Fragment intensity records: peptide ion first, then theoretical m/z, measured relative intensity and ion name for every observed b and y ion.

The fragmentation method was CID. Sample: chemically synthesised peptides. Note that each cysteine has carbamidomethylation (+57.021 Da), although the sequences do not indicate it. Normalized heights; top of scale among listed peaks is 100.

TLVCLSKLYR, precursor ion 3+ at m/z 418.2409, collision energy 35
175.119 : 1 y1; 215.139 : 10 b2;
226.137 : 1 y3^2; 290.184 : 1 y4^2;
314.207 : 1 b3; 333.700 : 1 y5^2;
338.182 : 1 y2; 390.242 : 1 y6^2;
401.728 : 1 b7^2; 451.266 : 1 y3;
458.270 : 1 b8^2; 470.258 : 7 y7^2;
474.238 : 1 b4; 519.792 : 100 y8^2;
539.802 : 1 b9^2; 576.334 : 4 y9^2;
579.361 : 1 y4; 587.322 : 1 b5;
666.393 : 1 y5; 674.354 : 1 b6;
779.477 : 1 y6; 802.449 : 1 b7;
915.533 : 1 b8; 939.508 : 1 y7

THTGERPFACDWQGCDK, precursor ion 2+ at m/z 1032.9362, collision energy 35
340.162 : 2 b3; 397.183 : 1 b4;
422.170 : 3 y3; 479.192 : 18 y4;
499.246 : 1 b9^2; 526.226 : 4 b5;
534.697 : 1 y8^2; 570.216 : 1 y9^2;
607.250 : 4 y5; 636.775 : 3 b11^2;
643.750 : 1 y10^2; 682.327 : 15 b6;
692.276 : 1 y11^2; 729.815 : 3 b12^2;
770.327 : 2 y12^2; 779.379 : 1 b7;
793.330 : 86 y6; 822.355 : 5 b14^2;
863.359 : 10 y14^2; 902.370 : 11 b15^2;
908.357 : 8 y7; 913.883 : 42 y15^2;
926.448 : 9 b8; 959.883 : 83 b16^2;
982.412 : 6 y16^2; 997.485 : 13 b9;
1068.387 : 7 y8; 1139.424 : 7 y9;
1157.516 : 5 b10; 1272.543 : 100 b11;
1286.493 : 1 y10; 1383.546 : 18 y11;
1458.622 : 15 b12; 1539.647 : 6 y12;
1586.681 : 21 b13; 1643.702 : 5 b14;
1668.689 : 1 y13; 1725.711 : 5 y14;
1803.733 : 1 b15; 1826.758 : 3 y15;
1918.760 : 1 b16

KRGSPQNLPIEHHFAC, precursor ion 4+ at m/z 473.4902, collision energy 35
143.105 : 1 b2^2; 143.757 : 1 b4^3;
176.108 : 1 b5^3; 179.048 : 16 y1;
215.132 : 1 b4^2; 224.429 : 1 y5^3;
250.086 : 3 y2; 263.658 : 1 b5^2;
285.203 : 1 b2; 294.503 : 1 b8^3;
305.138 : 1 y7^3; 327.688 : 1 b6^2;
336.140 : 1 y5^2; 337.489 : 1 y8^3;
342.225 : 1 b3; 364.549 : 11 b10^3;
375.183 : 1 y9^3; 384.709 : 3 b7^2;
397.154 : 1 y3; 400.661 : 1 y6^2;
413.198 : 1 y10^3; 429.257 : 3 b4;
441.251 : 20 b8^2; 453.249 : 2 b12^3;
488.235 : 2 y12^3; 489.778 : 6 b9^2;
498.936 : 15 b13^3; 505.729 : 10 y8^2;
517.245 : 1 y13^3; 526.310 : 1 b5;
534.213 : 2 y4; 536.253 : 1 y14^3;
546.320 : 5 b10^2; 547.958 : 30 b14^3;
562.271 : 8 y9^2; 571.638 : 100 b15^3;
588.286 : 1 y15^3; 610.841 : 2 b11^2;
619.293 : 9 y10^2; 654.368 : 1 b6;
671.272 : 3 y5; 679.370 : 6 b12^2;
683.322 : 1 y11^2; 747.900 : 6 b13^2;
768.411 : 1 b7; 775.364 : 1 y13^2;
800.314 : 2 y6; 821.434 : 1 b14^2;
881.495 : 2 b8; 913.398 : 1 y7;
978.548 : 1 b9; 1010.451 : 1 y8;
1091.632 : 1 b10; 1123.535 : 1 y9;
1220.675 : 1 b11; 1357.734 : 1 b12

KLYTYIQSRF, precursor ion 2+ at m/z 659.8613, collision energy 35
242.186 : 8 b2; 322.187 : 3 y2;
325.685 : 1 y5^2; 405.250 : 13 b3;
407.216 : 1 y6^2; 409.219 : 16 y3;
457.740 : 1 y7^2; 506.297 : 8 b4;
537.278 : 35 y4; 539.272 : 1 y8^2;
577.322 : 61 b9^2; 595.814 : 1 y9^2;
650.362 : 100 y5; 669.361 : 9 b5;
782.445 : 12 b6; 813.425 : 44 y6;
910.503 : 8 b7; 914.473 : 63 y7;
997.535 : 2 b8; 1077.536 : 100 y8;
1153.636 : 1 b9; 1190.620 : 56 y9

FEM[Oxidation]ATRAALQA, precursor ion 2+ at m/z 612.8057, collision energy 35
218.114 : 9 y2; 277.118 : 3 b2;
315.190 : 1 y6^2; 331.198 : 10 y3;
401.233 : 1 y8^2; 402.235 : 2 y4;
424.154 : 3 b3; 447.711 : 2 b8^2;
473.272 : 3 y5; 474.750 : 2 y9^2;
495.191 : 8 b4; 504.253 : 14 b9^2;
539.271 : 2 y10^2; 568.282 : 100 b10^2;
596.238 : 3 b5; 629.373 : 3 y6;
730.421 : 3 y7; 752.340 : 6 b6;
801.458 : 3 y8; 823.377 : 5 b7;
894.414 : 25 b8; 948.493 : 4 y9;
1007.498 : 35 b9

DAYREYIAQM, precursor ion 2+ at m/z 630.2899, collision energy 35
187.071 : 1 b2; 278.117 : 16 y2;
318.143 : 1 b5^2; 349.154 : 28 y3;
350.135 : 4 b3; 399.674 : 2 b6^2;
456.217 : 3 b7^2; 462.238 : 18 y4;
491.735 : 35 b8^2; 506.236 : 8 b4;
537.258 : 3 y8^2; 555.764 : 88 b9^2;
572.776 : 2 y9^2; 635.278 : 1 b5;
754.344 : 3 y6; 798.342 : 23 b6;
910.445 : 4 y7; 911.426 : 100 b7;
982.463 : 41 b8; 1073.508 : 1 y8;
1110.521 : 18 b9